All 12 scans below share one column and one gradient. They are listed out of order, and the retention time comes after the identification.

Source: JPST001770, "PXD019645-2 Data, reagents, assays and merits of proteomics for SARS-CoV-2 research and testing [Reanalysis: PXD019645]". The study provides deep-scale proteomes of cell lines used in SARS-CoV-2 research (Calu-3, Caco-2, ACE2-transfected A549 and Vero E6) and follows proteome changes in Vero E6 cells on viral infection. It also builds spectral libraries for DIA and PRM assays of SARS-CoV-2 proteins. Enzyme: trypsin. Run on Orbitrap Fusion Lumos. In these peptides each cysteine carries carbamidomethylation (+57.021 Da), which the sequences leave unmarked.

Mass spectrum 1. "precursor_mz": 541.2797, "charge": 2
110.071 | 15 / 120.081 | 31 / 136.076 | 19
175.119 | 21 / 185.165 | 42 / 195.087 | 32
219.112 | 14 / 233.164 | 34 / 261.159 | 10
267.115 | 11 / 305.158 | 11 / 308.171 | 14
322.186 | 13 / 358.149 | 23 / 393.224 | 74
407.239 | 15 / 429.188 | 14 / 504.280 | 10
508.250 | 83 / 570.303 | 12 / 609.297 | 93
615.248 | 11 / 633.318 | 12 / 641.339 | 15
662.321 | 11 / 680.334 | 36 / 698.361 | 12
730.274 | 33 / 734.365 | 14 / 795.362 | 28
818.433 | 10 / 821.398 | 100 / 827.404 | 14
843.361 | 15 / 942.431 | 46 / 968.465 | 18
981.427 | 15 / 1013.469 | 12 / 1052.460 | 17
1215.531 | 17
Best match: LFSTEEVTR [0.99]
Annotation:
| m/z | ion |
|---|---|
| 120.081 | Imm-F |
| 175.119 | y1+ |
| 233.164 | a2+ |
| 261.159 | b2+ |
| 504.280 | y4+ |
| 633.318 | y5+ |
| 734.365 | y6+ |
| 821.398 | y7+ |
| 968.465 | y8+ |
Eluted at 8.0 min

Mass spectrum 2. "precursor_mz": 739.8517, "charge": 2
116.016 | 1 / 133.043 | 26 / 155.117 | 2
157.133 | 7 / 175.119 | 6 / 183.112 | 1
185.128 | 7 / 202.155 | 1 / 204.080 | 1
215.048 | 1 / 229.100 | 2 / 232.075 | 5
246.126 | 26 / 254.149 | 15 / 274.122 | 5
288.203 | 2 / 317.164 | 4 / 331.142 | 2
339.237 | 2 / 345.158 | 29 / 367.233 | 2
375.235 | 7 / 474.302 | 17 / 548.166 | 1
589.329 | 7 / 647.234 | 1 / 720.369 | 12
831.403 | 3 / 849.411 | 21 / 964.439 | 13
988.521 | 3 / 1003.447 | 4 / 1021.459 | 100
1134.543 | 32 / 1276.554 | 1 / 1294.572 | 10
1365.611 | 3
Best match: LACIGDEMDVSLR [0.99]
Annotation:
| m/z | ion |
|---|---|
| 133.043 | Imm-C(cam) |
| 157.133 | a2+ |
| 175.119 | y1+ |
| 185.128 | b2+ |
| 204.080 | internal AC-CO |
| 232.075 | internal AC |
| 246.126 | internal CI-CO |
| 274.122 | internal CI |
| 288.203 | y2+ |
| 317.164 | a3+ |
| 331.142 | internal CIG |
| 345.158 | b3+ |
| 375.235 | y3+ |
| 474.302 | y4+ |
| 589.329 | y5+ |
| 720.369 | y6+ |
| 831.403 | y7-H2O+ |
| 849.411 | y7+ |
| 964.439 | y8+ |
| 1003.447 | y9-H2O+ |
| 1021.459 | y9+ |
| 1134.543 | y10+ |
| 1276.554 | y11-H2O+ |
| 1294.572 | y11+ |
| 1365.611 | y12+ |
Eluted at 11.9 min

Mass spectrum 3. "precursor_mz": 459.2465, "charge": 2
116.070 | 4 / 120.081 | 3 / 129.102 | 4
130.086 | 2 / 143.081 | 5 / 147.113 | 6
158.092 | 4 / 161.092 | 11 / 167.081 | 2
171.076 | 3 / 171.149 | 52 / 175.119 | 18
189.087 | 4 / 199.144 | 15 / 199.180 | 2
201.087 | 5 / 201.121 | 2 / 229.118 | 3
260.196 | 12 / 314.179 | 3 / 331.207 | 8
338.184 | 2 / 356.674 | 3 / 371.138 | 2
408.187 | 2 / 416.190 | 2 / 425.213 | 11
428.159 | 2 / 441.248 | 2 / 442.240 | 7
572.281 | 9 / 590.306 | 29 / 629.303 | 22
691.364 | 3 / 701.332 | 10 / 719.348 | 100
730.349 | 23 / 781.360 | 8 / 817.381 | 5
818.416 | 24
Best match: VVEMQGVR [0.99]
Annotation:
| m/z | ion |
|---|---|
| 158.092 | y1-NH3+ |
| 171.149 | a2+ |
| 175.119 | y1+ |
| 199.144 | b2+ |
| 201.121 | internal VE-CO |
| 229.118 | internal VE |
| 314.179 | y3-NH3+ |
| 331.207 | y3+ |
| 442.240 | y4-NH3+ |
| 590.306 | y5+ |
| 701.332 | y6-H2O+ |
| 719.348 | y6+ |
| 818.416 | y7+ |
Eluted at 5.7 min

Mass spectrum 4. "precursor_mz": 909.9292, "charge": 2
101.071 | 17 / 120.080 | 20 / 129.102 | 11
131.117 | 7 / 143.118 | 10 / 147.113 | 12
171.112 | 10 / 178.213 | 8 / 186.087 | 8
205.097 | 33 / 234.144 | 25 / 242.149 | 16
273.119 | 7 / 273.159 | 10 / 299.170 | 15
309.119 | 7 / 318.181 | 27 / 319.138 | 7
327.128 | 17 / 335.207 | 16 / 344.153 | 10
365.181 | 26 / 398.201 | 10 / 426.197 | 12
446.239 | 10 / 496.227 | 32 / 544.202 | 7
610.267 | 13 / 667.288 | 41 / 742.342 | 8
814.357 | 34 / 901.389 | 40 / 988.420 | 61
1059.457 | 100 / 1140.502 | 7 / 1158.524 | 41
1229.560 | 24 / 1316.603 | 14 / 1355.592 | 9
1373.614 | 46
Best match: FGLQGSAVASSFGNMMSK [0.99]
Annotation:
| m/z | ion |
|---|---|
| 101.071 | Imm-Q |
| 120.080 | Imm-F |
| 129.102 | y1-H2O+ |
| 143.118 | internal GL-CO |
| 147.113 | y1+ |
| 171.112 | internal GL |
| 186.087 | internal QG |
| 205.097 | b2+ |
| 234.144 | y2+ |
| 242.149 | internal LQ |
| 273.119 | internal QGS |
| 299.170 | internal GLQ |
| 318.181 | b3+ |
| 319.138 | internal FGN |
| 344.153 | internal QGSA |
| 365.181 | y3+ |
| 446.239 | b4+ |
| 496.227 | y4+ |
| 610.267 | y5+ |
| 667.288 | y6+ |
| 742.342 | y15-H2O++ |
| 814.357 | y7+ |
| 901.389 | y8+ |
| 988.420 | y9+ |
| 1059.457 | y10+ |
| 1158.524 | y11+ |
| 1229.560 | y12+ |
| 1316.603 | y13+ |
| 1373.614 | y14+ |
Eluted at 13.4 min

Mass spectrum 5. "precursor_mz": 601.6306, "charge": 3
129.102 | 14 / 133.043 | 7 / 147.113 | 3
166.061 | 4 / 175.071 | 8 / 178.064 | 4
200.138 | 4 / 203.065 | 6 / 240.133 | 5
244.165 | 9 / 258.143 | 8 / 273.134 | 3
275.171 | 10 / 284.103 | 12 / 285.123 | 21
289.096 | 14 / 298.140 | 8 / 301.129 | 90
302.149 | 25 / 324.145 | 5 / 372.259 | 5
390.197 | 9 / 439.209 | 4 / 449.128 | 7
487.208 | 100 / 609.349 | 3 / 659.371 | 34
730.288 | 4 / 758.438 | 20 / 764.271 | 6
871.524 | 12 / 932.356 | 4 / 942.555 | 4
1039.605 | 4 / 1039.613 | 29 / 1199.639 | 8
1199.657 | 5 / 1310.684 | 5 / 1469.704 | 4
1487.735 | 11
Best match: DSICQCPALVGTEKPK [0.99]
Annotation:
| m/z | ion |
|---|---|
| 129.102 | y1-H2O+ |
| 133.043 | Imm-C(cam) |
| 147.113 | y1+ |
| 175.071 | a2+ |
| 203.065 | b2+ |
| 240.133 | internal VGT-H2O |
| 244.165 | y2+ |
| 258.143 | internal VGT |
| 298.140 | b3-H2O+ |
| 372.259 | y3+ |
| 449.128 | internal CQC |
| 659.371 | y6+ |
| 758.438 | y7+ |
| 764.271 | b6+ |
| 871.524 | y8+ |
| 932.356 | b8+ |
| 942.555 | y9+ |
| 1039.613 | y10+ |
| 1199.639 | y11+ |
| 1310.684 | y12-NH3+ |
| 1487.735 | y13+ |
Eluted at 7.6 min

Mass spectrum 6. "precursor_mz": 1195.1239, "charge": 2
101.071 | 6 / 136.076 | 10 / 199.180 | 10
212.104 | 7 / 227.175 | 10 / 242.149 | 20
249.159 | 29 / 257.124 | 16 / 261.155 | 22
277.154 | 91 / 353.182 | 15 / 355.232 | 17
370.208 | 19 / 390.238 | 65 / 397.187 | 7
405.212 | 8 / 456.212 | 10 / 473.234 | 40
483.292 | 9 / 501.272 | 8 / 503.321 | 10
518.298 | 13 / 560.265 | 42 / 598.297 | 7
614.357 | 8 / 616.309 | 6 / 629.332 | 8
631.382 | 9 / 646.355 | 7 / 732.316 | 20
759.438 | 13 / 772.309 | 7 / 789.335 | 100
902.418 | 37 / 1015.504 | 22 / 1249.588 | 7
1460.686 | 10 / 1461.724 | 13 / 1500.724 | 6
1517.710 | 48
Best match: LYLLQQIGPNSFLIGGDSPDNK [0.99]
Annotation:
| m/z | ion |
|---|---|
| 101.071 | Imm-Q |
| 136.076 | Imm-Y |
| 199.180 | internal LL-CO |
| 212.104 | internal PN |
| 227.175 | internal LL |
| 242.149 | internal LQ |
| 249.159 | a2+ |
| 257.124 | internal QQ |
| 261.155 | y2+ |
| 277.154 | b2+ |
| 355.232 | internal LLQ |
| 370.208 | internal LQQ |
| 390.238 | b3+ |
| 456.212 | y4-NH3+ |
| 473.234 | y4+ |
| 483.292 | internal LLQQ |
| 503.321 | b4+ |
| 518.298 | internal YLLQ |
| 560.265 | y5+ |
| 614.357 | b5-NH3+ |
| 631.382 | b5+ |
| 732.316 | y7+ |
| 759.438 | b6+ |
| 772.309 | y8-NH3+ |
| 789.335 | y8+ |
| 902.418 | y9+ |
| 1015.504 | y10+ |
| 1460.686 | y14+ |
| 1517.710 | y15+ |
Eluted at 16.4 min

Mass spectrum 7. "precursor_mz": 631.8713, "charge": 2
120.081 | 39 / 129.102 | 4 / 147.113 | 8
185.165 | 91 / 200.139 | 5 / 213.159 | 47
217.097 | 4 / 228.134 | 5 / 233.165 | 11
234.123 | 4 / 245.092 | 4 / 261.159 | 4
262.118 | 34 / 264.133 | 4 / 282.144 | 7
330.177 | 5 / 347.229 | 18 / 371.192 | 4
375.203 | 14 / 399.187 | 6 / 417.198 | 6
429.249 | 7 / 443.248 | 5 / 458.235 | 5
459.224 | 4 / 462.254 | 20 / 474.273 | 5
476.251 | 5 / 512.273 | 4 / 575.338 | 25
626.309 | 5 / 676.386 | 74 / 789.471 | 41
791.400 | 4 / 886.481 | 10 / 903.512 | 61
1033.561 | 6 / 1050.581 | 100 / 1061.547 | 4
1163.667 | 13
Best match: VLFNITLDSIK [0.99]
Annotation:
| m/z | ion |
|---|---|
| 120.081 | Imm-F |
| 129.102 | y1-H2O+ |
| 147.113 | y1+ |
| 185.165 | a2+ |
| 200.139 | internal NI-CO |
| 213.159 | b2+ |
| 228.134 | internal NI |
| 233.165 | internal LF-CO |
| 234.123 | internal FN-CO |
| 261.159 | internal LF |
| 262.118 | internal FN |
| 347.229 | y3+ |
| 375.203 | internal LFN |
| 417.198 | internal TLDS |
| 443.248 | internal ITLD |
| 462.254 | y4+ |
| 474.273 | b4+ |
| 476.251 | internal FNIT |
| 575.338 | y5+ |
| 676.386 | y6+ |
| 789.471 | y7+ |
| 886.481 | y8-NH3+ |
| 903.512 | y8+ |
| 1033.561 | y9-NH3+ |
| 1050.581 | y9+ |
| 1163.667 | y10+ |
Eluted at 14.7 min

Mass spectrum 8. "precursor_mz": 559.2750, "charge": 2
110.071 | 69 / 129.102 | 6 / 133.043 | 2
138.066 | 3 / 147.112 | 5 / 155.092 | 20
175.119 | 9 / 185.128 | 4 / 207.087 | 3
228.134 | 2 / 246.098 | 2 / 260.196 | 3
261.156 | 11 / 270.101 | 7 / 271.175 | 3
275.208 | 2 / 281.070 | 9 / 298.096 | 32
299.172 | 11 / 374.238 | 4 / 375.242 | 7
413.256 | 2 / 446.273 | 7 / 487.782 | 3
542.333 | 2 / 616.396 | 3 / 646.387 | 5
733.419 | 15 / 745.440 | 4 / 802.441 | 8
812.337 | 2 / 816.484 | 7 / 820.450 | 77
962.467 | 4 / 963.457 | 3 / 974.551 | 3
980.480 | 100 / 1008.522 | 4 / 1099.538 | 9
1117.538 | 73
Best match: HCSSSIGTIR [0.99]
Annotation:
| m/z | ion |
|---|---|
| 110.071 | Imm-H |
| 133.043 | Imm-C(cam) |
| 175.119 | y1+ |
| 270.101 | a2+ |
| 271.175 | y2-NH3+ |
| 298.096 | b2+ |
| 446.273 | y4+ |
| 542.333 | y5-NH3+ |
| 646.387 | y6+ |
| 733.419 | y7+ |
| 802.441 | y8-H2O+ |
| 812.337 | b8-H2O+ |
| 820.450 | y8+ |
| 962.467 | y9-H2O+ |
| 963.457 | y9-NH3+ |
| 980.480 | y9+ |
| 1117.538 | precursor+ |
Eluted at 3.7 min

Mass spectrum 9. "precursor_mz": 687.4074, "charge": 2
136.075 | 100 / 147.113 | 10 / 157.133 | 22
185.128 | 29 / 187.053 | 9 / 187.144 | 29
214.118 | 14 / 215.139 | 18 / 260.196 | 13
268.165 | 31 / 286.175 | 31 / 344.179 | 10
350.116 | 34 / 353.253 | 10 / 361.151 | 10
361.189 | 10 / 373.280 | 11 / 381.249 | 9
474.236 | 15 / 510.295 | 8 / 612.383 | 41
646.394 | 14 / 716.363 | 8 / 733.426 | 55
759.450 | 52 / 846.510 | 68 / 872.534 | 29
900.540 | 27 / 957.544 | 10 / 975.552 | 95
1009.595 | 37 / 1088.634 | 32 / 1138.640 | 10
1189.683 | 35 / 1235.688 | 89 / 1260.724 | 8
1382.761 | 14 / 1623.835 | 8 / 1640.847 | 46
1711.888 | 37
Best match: LATLELSCLLLK [0.99]
Annotation:
| m/z | ion |
|---|---|
| 147.113 | y1+ |
| 157.133 | a2+ |
| 185.128 | b2+ |
| 187.144 | internal TL-CO |
| 215.139 | internal TL |
| 260.196 | y2+ |
| 268.165 | b3-H2O+ |
| 286.175 | b3+ |
| 344.179 | internal TLE |
| 361.151 | internal LSC |
| 373.280 | y3+ |
| 381.249 | b4-H2O+ |
| 474.236 | internal LSCL |
| 510.295 | b5-H2O+ |
| 646.394 | y5+ |
| 733.426 | y6+ |
| 846.510 | y7+ |
| 957.544 | y8-H2O+ |
| 975.552 | y8+ |
| 1088.634 | y9+ |
| 1189.683 | y10+ |
| 1260.724 | y11+ |
Eluted at 16.0 min

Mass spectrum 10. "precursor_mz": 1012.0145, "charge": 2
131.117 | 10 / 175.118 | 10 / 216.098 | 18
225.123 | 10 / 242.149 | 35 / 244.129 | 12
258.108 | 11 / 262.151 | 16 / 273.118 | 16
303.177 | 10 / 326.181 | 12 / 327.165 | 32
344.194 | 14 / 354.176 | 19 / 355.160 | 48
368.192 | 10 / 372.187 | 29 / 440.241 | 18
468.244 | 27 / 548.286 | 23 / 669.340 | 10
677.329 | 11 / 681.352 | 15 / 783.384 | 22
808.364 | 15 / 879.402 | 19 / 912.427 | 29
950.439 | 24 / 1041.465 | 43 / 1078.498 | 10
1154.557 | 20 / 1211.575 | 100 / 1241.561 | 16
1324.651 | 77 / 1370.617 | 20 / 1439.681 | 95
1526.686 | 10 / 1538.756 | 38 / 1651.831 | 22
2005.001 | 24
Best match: QSGVLVDLGLEENGTAHQR [0.99]
Annotation:
| m/z | ion |
|---|---|
| 175.118 | y1+ |
| 216.098 | b2+ |
| 244.129 | internal SGV |
| 273.118 | b3+ |
| 303.177 | y2+ |
| 344.194 | a4+ |
| 354.176 | b4-H2O+ |
| 355.160 | b4-NH3+ |
| 372.187 | b4+ |
| 440.241 | y3+ |
| 468.244 | b5-NH3+ |
| 669.340 | y6+ |
| 681.352 | b7-H2O+ |
| 783.384 | y7+ |
| 912.427 | y8+ |
| 1041.465 | y9+ |
| 1154.557 | y10+ |
| 1211.575 | y11+ |
| 1324.651 | y12+ |
| 1439.681 | y13+ |
| 1538.756 | y14+ |
| 1651.831 | y15+ |
Eluted at 10.6 min

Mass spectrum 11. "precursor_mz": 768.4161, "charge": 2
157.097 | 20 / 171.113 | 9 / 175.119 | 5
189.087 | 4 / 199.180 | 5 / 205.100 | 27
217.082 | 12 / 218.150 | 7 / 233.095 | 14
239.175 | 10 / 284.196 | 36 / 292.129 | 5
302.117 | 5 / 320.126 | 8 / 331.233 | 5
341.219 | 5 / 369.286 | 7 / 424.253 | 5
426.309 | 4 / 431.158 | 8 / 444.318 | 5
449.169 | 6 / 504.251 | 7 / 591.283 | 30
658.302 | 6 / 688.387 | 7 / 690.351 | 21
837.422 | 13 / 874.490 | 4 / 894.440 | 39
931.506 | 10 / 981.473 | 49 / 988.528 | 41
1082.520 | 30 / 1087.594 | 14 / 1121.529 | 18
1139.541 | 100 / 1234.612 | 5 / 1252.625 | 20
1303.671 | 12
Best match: LGLLGTSGFVSSNQR [0.99]
Annotation:
| m/z | ion |
|---|---|
| 171.113 | b2+ |
| 175.119 | y1+ |
| 189.087 | internal TS |
| 284.196 | b3+ |
| 292.129 | internal SGF |
| 341.219 | internal GLLG |
| 504.251 | y4+ |
| 591.283 | y5+ |
| 690.351 | y6+ |
| 837.422 | y7+ |
| 894.440 | y8+ |
| 981.473 | y9+ |
| 1082.520 | y10+ |
| 1121.529 | y11-H2O+ |
| 1139.541 | y11+ |
| 1234.612 | y12-H2O+ |
| 1252.625 | y12+ |
Eluted at 12.1 min

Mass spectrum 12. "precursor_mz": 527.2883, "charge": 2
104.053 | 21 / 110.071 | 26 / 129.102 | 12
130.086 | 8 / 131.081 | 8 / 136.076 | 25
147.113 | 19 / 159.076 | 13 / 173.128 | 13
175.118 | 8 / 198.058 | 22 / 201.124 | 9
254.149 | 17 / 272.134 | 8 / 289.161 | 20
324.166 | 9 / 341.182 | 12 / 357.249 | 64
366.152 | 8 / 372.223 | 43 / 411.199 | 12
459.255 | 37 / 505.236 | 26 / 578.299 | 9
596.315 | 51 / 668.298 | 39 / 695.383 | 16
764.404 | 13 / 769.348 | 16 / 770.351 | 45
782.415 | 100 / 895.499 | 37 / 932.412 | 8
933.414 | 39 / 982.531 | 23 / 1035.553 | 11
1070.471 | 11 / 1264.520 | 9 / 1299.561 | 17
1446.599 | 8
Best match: ASISVHSPQK [0.99]
Annotation:
| m/z | ion |
|---|---|
| 110.071 | Imm-H |
| 129.102 | y1-H2O+ |
| 130.086 | y1-NH3+ |
| 131.081 | a2+ |
| 147.113 | y1+ |
| 159.076 | b2+ |
| 173.128 | internal SI-CO |
| 201.124 | internal SI |
| 254.149 | b3-H2O+ |
| 289.161 | b6-H2O++ |
| 324.166 | internal SVH |
| 341.182 | b4-H2O+ |
| 372.223 | y3+ |
| 411.199 | internal SVHS |
| 459.255 | y4+ |
| 578.299 | y5-H2O+ |
| 596.315 | y5+ |
| 695.383 | y6+ |
| 764.404 | y7-H2O+ |
| 782.415 | y7+ |
| 895.499 | y8+ |
| 982.531 | y9+ |
Eluted at 3.5 min